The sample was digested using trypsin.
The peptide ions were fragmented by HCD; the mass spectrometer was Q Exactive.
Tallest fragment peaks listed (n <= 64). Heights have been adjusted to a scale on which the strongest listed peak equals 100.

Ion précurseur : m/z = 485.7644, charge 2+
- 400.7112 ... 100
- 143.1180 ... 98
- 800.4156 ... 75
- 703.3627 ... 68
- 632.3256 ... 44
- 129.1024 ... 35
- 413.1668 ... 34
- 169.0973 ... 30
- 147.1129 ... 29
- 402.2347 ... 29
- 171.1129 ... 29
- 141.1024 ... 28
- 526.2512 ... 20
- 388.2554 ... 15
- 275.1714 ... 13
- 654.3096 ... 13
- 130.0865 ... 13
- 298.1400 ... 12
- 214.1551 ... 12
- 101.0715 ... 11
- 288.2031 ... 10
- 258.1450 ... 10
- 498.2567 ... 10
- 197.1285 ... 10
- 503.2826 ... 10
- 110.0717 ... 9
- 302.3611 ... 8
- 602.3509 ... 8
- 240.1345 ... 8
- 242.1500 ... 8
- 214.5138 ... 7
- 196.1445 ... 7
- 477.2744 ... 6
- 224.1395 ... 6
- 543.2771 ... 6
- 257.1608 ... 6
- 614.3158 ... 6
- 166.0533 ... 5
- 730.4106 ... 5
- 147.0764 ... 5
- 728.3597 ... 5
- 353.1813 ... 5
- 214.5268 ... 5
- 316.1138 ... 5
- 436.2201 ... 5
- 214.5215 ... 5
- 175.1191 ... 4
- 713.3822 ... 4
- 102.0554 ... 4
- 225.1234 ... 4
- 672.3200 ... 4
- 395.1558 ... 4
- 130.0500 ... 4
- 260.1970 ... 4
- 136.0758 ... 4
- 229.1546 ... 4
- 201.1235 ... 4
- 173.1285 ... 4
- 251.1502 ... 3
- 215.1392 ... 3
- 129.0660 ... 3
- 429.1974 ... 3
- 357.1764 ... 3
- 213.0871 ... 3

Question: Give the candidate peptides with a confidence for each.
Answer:
1. AVPAEDIQK - 99%

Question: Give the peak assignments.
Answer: 101.0715 Q immonium, 102.0554 E immonium, 129.1024 y1-H2O, 130.0865 y1-NH3, 141.1024 internal PA-CO, 143.1180 a2, 147.1129 y1, 169.0973 internal PA, 171.1129 b2, 197.1285 internal VP, 214.1551 internal IQ-CO, 242.1500 internal IQ, 257.1608 y2-H2O, 258.1450 y2-NH3, 275.1714 y2, 298.1400 internal PAE, 316.1138 internal AED, 357.1764 internal DIQ, 388.2554 y3, 400.7112 y7++, 413.1668 internal PAED, 429.1974 internal AEDI, 503.2826 y4, 526.2512 internal PAEDI, 614.3158 y5-H2O, 632.3256 y5, 654.3096 internal PAEDIQ, 703.3627 y6, 800.4156 y7

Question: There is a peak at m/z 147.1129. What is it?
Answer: Assignment for m/z 147.1129: y1, i.e. the last residue (K), charge 1+.

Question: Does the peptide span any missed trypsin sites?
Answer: It has none.

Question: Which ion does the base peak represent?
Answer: That peak, m/z 400.7112, is y7++: the last 7 residues (PAEDIQK), charge 2+.

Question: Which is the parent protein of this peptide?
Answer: Trypsin-like serine protease (I8Y58_000486, A0AAN5KP39), residues 237 to 245; it is shared, with other genes numbering 5.